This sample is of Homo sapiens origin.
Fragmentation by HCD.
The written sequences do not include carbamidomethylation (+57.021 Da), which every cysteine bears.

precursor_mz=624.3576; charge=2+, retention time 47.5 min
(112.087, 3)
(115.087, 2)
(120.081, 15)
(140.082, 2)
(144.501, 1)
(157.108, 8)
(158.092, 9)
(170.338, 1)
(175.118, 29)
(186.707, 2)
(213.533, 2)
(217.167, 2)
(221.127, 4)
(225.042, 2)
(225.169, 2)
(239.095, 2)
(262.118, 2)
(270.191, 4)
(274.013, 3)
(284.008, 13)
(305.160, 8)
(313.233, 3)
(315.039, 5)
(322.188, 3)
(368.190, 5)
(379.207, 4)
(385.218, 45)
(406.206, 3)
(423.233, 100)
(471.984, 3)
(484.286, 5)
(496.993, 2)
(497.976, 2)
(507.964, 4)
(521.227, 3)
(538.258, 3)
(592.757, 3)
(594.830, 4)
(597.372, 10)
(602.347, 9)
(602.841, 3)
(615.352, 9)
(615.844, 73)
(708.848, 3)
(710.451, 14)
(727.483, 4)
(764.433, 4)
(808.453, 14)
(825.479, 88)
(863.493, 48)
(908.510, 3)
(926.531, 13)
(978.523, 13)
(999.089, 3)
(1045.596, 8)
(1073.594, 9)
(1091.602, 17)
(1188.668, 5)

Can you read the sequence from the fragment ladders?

Precursor at m/z 624.3576 and 2+, hence neutral mass 1246.701 Da.

The y series goes from the C-terminus, and its starting value is water plus a proton (19.018):
y1 175.118: +156.100 = R
y2 322.188: +147.070 = F
y3 423.233: +101.045 = T
y4 538.258: +115.025 = D
y6 764.433: +226.175 = a mass that would fit L/I + L/I
y7 863.493: +99.060 = V
y8 978.523: +115.030 = D
y9 1091.602: +113.079 = L/I
MH+ exceeds the last y ion by 156.11, corresponding to R

b series, N-terminal residue first, counted from a proton (1.007):
b2 270.191: +269.184 = a gap that fits L/I + R (order open)
b3 385.218: +115.027 = D
b4 484.286: +99.068 = V
b5 597.372: +113.086 = L/I
b6 710.451: +113.079 = L/I
b7 825.479: +115.028 = D
b8 926.531: +101.052 = T
b9 1073.594: +147.063 = F
The gap from the last b ion to the whole peptide (MH+, less water) is 156.10, which corresponds to R

The spectrum matches RIDVLLDTFR, whose calculated mass is 1246.703 Da. Caveat: nothing in these steps tells L from I.

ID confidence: 0.99
Peak labels: 175.118: y1 | 322.188: y2 | 423.233: y3 | 538.258: y4 | 764.433: y6 | 863.493: y7 | 978.523: y8 | 1091.602: y9 | 270.191: b2 | 385.218: b3 | 484.286: b4 | 597.372: b5 | 710.451: b6 | 825.479: b7 | 926.531: b8 | 1073.594: b9 | 157.108: y1-H2O | 158.092: y1-NH3 | 305.160: y2-NH3 | 406.206: y3-NH3 | 368.190: b3-NH3 | 808.453: b7-NH3 | 908.510: b8-H2O | 1045.596: a9 | 615.352: prec-H2O^2 | 615.844: prec-NH3^2 | 112.087: imm(R-NH3) | 120.081: imm(F)